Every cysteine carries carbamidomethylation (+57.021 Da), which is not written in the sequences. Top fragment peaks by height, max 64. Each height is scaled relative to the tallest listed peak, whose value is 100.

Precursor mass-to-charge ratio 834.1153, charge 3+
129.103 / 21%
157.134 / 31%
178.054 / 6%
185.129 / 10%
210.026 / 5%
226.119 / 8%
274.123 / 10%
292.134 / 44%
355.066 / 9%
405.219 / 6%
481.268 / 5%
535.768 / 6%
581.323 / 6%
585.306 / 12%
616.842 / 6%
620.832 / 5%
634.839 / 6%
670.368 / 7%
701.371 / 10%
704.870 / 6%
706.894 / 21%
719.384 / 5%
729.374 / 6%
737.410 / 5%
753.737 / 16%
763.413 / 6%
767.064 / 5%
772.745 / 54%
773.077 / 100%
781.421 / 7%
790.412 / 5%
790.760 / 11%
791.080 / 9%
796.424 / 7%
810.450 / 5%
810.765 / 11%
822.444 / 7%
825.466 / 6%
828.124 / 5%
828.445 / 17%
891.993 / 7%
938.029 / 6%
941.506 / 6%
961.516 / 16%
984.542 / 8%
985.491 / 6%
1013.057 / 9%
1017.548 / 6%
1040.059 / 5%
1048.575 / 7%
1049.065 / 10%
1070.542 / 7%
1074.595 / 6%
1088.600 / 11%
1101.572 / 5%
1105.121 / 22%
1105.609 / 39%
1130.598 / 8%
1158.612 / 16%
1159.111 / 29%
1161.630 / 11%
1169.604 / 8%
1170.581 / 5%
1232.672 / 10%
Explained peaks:
y2 +CL: 292.134
y3 +I: 405.219
y6 +GKE: 719.384
y8 +KN: 961.516
y8^2: 481.268
y9 +L: 1074.595
y10 +S: 1161.630
y10^2: 581.323
y11 +A: 1232.672
y11^2: 616.842
y18^2: 1017.548
y20^3 +PQ: 753.737
y21^2 +G: 1158.612
y21^3: 772.745
b2 +AI: 185.129
b9: 941.506
b10 +E: 1070.542
b10^2: 535.768
b11 +V: 1169.604
b11^2: 585.306
b12^2 +V: 634.839
b13^2 +A: 670.368
b20^2: 1048.575
b21^2 +I: 1105.121
y2-H2O: 274.123
y6-H2O: 701.371
y13-H2O^2: 706.894
b14-H2O^2: 704.870
b16-H2O^2: 825.466
b20-NH3^2: 1040.059
a2: 157.134
prec-H2O^3: 828.124
prec-NH3^3: 828.445
int. PQ: 226.119
y21^3 isotope: 773.077
y21^2 isotope: 1159.111
Top hit: AIGPQCSKVEVVASLKNGKEICL
ID confidence: near certain
Modified residues: only the fixed ones
Molecular formula: C107H186N30O34S2
Mass error: +2.1 ppm
Backbone bonds with an ion: 13 of 22
Protein: C-X-C motif chemokine 5 (CXCL5, P42830)
Location: 70-92
Order not fixed by the main ion series: A1-I2, P4-Q5, C6-V9, K16-N17, G18-E20, C22-L23

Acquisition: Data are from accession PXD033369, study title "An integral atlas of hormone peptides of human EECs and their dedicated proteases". The origin of the sample is Homo sapiens. No protease step here; the peptides were measured undigested. MS instrument: Orbitrap Exploris 480.